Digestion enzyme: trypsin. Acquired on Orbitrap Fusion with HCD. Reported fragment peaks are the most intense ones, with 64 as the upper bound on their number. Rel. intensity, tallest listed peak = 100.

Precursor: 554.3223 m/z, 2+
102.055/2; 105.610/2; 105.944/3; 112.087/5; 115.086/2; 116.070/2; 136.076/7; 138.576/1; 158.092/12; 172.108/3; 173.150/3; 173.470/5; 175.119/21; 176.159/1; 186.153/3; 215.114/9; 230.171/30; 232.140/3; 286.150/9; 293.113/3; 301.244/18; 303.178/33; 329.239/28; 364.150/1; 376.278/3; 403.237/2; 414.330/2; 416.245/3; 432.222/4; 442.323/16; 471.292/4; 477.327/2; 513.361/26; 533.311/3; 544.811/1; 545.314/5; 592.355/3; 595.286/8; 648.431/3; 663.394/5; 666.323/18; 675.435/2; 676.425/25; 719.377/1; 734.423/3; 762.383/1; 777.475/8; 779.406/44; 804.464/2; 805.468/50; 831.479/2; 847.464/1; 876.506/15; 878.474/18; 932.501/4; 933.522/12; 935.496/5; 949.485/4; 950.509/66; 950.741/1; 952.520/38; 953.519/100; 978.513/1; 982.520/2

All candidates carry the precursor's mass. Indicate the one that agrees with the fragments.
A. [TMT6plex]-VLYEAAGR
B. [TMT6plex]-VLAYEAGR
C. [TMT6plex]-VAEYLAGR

B, [TMT6plex]-VLAYEAGR.

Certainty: 99%
Fragment annotation: y1 (175.119), y2 (232.140), y3 (303.178), y4 (432.222), y5 (595.286), y6 (666.323), y7 (779.406), b1 (329.239), b2 (442.323), b3 (513.361), b4 (676.425), b5 (805.468), b6 (876.506), b7 (933.522), y1-NH3 (158.092), y2-NH3 (215.114), y3-NH3 (286.150), y7-NH3 (762.383), a1 (301.244), a2 (414.330), a4 (648.431), a5 (777.475), precursor-H2O++ (545.314), internal-YE (293.113), internal-AYE (364.150), imm E (102.055), imm R-NH3 (112.087), imm Y (136.076), whole tag (230.171)